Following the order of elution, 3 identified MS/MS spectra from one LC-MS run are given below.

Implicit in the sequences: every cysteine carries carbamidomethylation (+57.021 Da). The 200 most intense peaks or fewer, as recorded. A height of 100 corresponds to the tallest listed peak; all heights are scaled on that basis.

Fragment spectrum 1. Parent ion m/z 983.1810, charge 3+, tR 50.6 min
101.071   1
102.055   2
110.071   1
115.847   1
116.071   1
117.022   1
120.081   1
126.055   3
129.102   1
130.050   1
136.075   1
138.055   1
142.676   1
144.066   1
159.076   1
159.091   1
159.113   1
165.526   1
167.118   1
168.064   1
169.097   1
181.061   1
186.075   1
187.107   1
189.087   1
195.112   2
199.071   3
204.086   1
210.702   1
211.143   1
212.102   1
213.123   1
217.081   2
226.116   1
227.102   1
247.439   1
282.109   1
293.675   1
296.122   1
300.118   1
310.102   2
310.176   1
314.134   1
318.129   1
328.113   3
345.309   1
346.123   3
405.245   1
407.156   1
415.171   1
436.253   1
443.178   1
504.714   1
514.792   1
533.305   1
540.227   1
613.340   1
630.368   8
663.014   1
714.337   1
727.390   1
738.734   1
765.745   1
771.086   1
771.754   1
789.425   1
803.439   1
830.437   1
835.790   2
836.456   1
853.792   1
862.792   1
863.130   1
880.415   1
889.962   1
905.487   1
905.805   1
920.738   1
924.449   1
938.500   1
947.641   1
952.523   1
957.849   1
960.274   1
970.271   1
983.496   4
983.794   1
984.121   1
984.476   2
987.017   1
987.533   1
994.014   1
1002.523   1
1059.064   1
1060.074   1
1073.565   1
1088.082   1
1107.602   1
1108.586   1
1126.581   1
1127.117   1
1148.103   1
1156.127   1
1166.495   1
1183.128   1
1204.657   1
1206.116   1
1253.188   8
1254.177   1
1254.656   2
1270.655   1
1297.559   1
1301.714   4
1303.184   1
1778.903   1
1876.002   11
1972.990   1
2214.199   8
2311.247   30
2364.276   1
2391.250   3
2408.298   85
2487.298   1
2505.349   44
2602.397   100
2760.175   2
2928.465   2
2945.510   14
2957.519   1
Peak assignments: y5 (630.368), y9²⁺ (514.792), y17 (1876.002), y17²⁺ (938.500), y18²⁺ (1002.523), y19²⁺ (1059.064), y20 (2214.199), y20²⁺ (1107.602), y21 (2311.247), y21²⁺ (1156.127), y22 (2408.298), y22²⁺ (1204.657), y23 (2505.349), y23²⁺ (1253.188), y24 (2602.397), y24²⁺ (1301.714), b1 (130.050), b2 (217.081), b3 (346.123), b4 (443.178), b5 (540.227), y5-NH3 (613.340), y6-H2O (727.390), y18-NH3²⁺ (994.014), y22-NH3 (2391.250), b2-H2O (199.071), b3-H2O (328.113), a1 (102.055), a2 (189.087), a3 (318.129), int. SV-CO (159.113), int. PP-CO (167.118), int. SV-H2O (169.097), int. SV (187.107), int. PP (195.112), int. PL (211.143), int. QP (226.116), int. EP (227.102), int. SEP-H2O (296.122), int. SEP (314.134), int. PPLQ (436.253), int. PPPLQ (533.305), imm(Q) (101.071), imm(H) (110.071)
Call: (ac)-SSEPPPPPLQPPTHQTSVGLLDTPRTR
Estimated confidence: highly likely, 90%
Explained intensity: 85% | From protein: Calcium-regulated heat stable protein 1 (Carhsp1, Q9CR86) | Protein's organism: Mus musculus

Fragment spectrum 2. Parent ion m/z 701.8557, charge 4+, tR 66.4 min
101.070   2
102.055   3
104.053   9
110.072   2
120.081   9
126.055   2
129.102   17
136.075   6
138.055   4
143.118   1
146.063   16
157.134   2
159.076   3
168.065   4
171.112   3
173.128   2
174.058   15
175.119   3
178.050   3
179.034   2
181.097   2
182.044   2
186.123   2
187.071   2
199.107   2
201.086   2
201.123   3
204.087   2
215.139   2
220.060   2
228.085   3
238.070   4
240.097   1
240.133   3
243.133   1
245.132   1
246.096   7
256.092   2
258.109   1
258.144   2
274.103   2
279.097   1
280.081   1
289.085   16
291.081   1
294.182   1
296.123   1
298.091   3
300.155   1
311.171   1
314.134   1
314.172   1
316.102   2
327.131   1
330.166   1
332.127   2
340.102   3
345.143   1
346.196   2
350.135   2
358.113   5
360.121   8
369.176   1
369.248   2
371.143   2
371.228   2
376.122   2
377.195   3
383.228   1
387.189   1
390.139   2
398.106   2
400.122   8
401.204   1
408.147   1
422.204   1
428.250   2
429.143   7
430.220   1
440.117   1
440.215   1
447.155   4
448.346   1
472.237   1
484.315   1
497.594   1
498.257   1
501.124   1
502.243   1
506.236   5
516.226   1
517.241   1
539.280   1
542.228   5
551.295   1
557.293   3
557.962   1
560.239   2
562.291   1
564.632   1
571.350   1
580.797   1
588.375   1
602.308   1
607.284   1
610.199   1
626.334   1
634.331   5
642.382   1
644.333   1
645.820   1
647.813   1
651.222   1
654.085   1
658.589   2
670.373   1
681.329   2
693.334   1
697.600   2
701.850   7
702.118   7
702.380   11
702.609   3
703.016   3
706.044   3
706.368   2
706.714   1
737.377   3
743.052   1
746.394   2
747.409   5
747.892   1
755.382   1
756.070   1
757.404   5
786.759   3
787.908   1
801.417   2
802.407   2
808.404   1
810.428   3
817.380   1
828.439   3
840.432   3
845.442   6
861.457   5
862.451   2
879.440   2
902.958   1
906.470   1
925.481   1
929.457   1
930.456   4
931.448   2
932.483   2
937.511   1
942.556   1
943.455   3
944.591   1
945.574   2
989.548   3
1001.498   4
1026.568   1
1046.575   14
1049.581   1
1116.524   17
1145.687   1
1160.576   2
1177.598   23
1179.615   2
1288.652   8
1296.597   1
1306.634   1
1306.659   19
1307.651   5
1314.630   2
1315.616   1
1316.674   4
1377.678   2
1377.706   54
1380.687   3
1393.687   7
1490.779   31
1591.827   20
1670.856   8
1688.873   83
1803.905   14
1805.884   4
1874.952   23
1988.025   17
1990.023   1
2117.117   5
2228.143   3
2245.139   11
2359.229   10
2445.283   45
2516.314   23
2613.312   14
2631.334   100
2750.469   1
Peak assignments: y1 (175.119), y3 (377.195), y4 (506.236), y5 (634.331), y6 (747.409), y7 (861.457), y8 (989.548), y9 (1046.575), y10 (1177.598), y11 (1306.659), y12 (1377.706), y13 (1490.779), y13³⁺ (497.594), y14 (1591.827), y15 (1688.873), y16 (1803.905), y17 (1874.952), y18 (1988.025), y19³⁺ (706.044), y20 (2245.139), y21²⁺ (1179.615), y21³⁺ (786.759), y22 (2445.283), y23 (2516.314), y24 (2631.334), y24⁴⁺ (658.589), b1 (174.058), b2 (289.085), b3 (360.121), b4 (447.155), b5 (560.239), b7 (817.380), b8 (930.456), b9 (1001.498), b10 (1116.524), b11²⁺ (607.284), b12 (1314.630), y10-NH3 (1160.576), y10-NH3²⁺ (580.797), y11-H2O (1288.652), y13-NH3²⁺ (737.377), y14-NH3²⁺ (787.908), y15-H2O (1670.856), y17-NH3²⁺ (929.457), y20-NH3 (2228.143), y24-H2O (2613.312), b4-H2O (429.143), b5-H2O (542.228), b12-H2O (1296.597), b24-H2O²⁺ (1306.634), a1 (146.063), a3 (332.127), prec-NH3⁴⁺ (697.600), prec⁴⁺ (701.850), int. AS (159.076), int. PT-CO (171.112), int. SL-CO (173.128), int. PT-H2O (181.097), int. GK (186.123), int. DA (187.071), int. PT (199.107), int. AE (201.086), int. SL (201.123), int. TL (215.139), int. EK-H2O (240.133), int. LE (243.133), int. DAS-H2O (256.092), int. EK (258.144), int. DAS (274.103), int. DPT-H2O (296.123), int. IAD (300.155), int. DPT (314.134), int. LAE (314.172), int. SLE (330.166), int. LEK (371.228), int. PTLA (383.228), int. DASL (387.189), int. ASLE (401.204), int. KIAD (428.250), int. LEKI (484.315), imm(E) (102.055), imm(M) (104.053), y11 isotope (1307.651)
Call: (ac)-MDASLEKIADPTLAEMGKNLKEAMR
Estimated confidence: almost certain, 99%
Explained intensity: 74% | From protein: Pyridoxal-dependent decarboxylase domain-containing protein 1 (Pdxdc1, Q99K01) | Protein's organism: Mus musculus

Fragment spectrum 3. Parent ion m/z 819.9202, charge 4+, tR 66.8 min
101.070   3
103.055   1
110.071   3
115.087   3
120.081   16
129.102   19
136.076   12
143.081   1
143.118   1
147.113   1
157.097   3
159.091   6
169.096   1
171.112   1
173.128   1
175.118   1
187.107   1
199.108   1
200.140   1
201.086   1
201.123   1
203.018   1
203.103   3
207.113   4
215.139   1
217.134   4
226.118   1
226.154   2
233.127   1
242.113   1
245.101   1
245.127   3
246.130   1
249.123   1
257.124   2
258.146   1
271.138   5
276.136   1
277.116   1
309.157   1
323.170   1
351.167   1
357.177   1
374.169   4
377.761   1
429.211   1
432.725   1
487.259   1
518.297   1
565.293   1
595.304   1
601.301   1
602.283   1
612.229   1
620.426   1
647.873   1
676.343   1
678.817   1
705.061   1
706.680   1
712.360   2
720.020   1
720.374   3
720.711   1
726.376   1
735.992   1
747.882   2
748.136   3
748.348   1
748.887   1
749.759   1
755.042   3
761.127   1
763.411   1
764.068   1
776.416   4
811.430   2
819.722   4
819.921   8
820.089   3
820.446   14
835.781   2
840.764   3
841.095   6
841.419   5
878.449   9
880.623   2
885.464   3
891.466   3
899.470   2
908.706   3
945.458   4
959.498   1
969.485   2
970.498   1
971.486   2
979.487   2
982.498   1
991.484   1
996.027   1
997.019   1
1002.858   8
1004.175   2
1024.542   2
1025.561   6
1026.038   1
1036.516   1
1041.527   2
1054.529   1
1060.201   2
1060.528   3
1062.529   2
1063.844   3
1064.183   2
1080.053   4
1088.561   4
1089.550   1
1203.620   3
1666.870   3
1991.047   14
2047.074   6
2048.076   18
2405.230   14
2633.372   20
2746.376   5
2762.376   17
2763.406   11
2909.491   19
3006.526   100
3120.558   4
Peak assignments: y1 (175.118), y10²⁺ (647.873), y12²⁺ (776.416), y13 (1666.870), y16 (1991.047), y16²⁺ (996.027), y17 (2048.076), y17²⁺ (1024.542), y18²⁺ (1088.561), y20 (2405.230), y21³⁺ (840.764), y22 (2633.372), y22³⁺ (878.449), y23 (2762.376), y24 (2909.491), y25 (3006.526), y25³⁺ (1002.858), y26 (3120.558), b2 (157.097), b3 (271.138), y18-NH3²⁺ (1080.053), b4-NH3 (351.167), a2 (129.102), prec⁴⁺ (819.921), int. LG-CO (143.118), int. LG (171.112), int. PF-CO (217.134), int. PQ (226.118), int. PF (245.127), int. FE-CO (249.123), int. QQ (257.124), int. FE (277.116), int. PFE (374.169), imm(Q) (101.070), imm(F) (120.081), imm(Y) (136.076), int. PF isotope (246.130), y21³⁺ isotope (841.095)
Call: VGNPFELDTQQGPQVDKEQFERILGYIR
Estimated confidence: highly likely, 90%
Explained intensity: 65% | From protein: Aldehyde dehydrogenase X, mitochondrial (Aldh1b1, Q9CZS1) | Protein's organism: Mus musculus

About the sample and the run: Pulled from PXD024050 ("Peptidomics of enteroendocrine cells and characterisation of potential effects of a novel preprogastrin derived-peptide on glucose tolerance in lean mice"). The sample was sourced from Mus musculus. Peptidomics of mouse enteroendocrine cells (FACS-purified NeuroD1/YFP-positive cells), gastrointestinal tissue and primary intestinal culture supernatants to identify novel gut-derived peptides. Designs include regional comparison along the gut, basal versus forskolin/IBMX/glucose-stimulated secretion, and lean versus high fat diet-fed mice. Selected candidate peptides were then tested in vivo for effects on glucose tolerance. Proteins were cut into peptides with trypsin. Instrument for these spectra: Q Exactive.